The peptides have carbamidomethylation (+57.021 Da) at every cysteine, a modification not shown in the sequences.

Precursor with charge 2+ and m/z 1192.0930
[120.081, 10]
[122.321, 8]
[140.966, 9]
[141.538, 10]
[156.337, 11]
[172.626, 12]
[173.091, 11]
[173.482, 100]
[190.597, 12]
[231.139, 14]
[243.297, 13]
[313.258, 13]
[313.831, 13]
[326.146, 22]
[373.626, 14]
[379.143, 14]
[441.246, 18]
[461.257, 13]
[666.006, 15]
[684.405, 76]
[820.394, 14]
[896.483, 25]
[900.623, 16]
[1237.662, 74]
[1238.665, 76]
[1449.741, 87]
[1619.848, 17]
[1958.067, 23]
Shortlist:
- ANASICFAVPDPLMPDPSKQPK (0.60)
Precursor neutral mass: 2382.171 Da
Ions assigned:
[120.081, 10] <F immonium>
[122.321, 8] <unassigned>
[140.966, 9] <unassigned>
[141.538, 10] <unassigned>
[156.337, 11] <unassigned>
[172.626, 12] <unassigned>
[173.091, 11] <unassigned>
[173.482, 100] <unassigned>
[190.597, 12] <unassigned>
[231.139, 14] <unassigned>
[243.297, 13] <unassigned>
[313.258, 13] <unassigned>
[313.831, 13] <unassigned>
[326.146, 22] <b4-H2O>
[373.626, 14] <unassigned>
[379.143, 14] <int. CFA>
[441.246, 18] <int. PSKQ>
[461.257, 13] <unassigned>
[666.006, 15] <unassigned>
[684.405, 76] <y6>
[820.394, 14] <unassigned>
[896.483, 25] <y8>
[900.623, 16] <unassigned>
[1237.662, 74] <y11>
[1238.665, 76] <y11 iso1>
[1449.741, 87] <y13>
[1619.848, 17] <y15>
[1958.067, 23] <unassigned>

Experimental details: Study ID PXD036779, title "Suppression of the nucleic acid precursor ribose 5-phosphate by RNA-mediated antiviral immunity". The analysed material came from Homo sapiens. The sample: strain: HEK293 (PKR suppressed); material: cells; time: 48 h after transfection; extract: GFP-Trap pull-down, tryptic digest. Proteins were subjected to digestion with trypsin. Acquisition was done on Orbitrap Fusion.